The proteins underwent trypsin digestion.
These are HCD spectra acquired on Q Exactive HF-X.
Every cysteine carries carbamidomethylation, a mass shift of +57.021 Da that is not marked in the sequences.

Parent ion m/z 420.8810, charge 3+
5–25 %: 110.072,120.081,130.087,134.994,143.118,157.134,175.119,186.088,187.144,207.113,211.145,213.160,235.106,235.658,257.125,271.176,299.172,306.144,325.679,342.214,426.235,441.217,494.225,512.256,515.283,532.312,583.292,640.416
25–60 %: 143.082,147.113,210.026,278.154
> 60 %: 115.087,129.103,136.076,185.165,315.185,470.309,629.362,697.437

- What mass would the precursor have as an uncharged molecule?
  Applying (m/z − 1.00728) × 3 yields 1259.621 Da.

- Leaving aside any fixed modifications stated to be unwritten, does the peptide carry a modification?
  No modifications to list.

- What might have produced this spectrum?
  ALKDSYAAYMK, 99%

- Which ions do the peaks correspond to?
  m/z 147.113: y1
m/z 278.154: y2
m/z 441.217: y3
m/z 512.256: y4
m/z 583.292: y5
m/z 515.283: b5
m/z 129.103: y1-H2O
m/z 130.087: y1-NH3
m/z 157.134: a2
m/z 306.144: internal YAA
m/z 494.225: internal KDSY
m/z 136.076: imm(Y)

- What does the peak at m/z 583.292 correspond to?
  What appears at m/z 583.292 is y5, namely the last 5 residues (AAYMK), charge 1+.

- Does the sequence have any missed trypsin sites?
  Yes, 1; the enzyme did not cut after K3.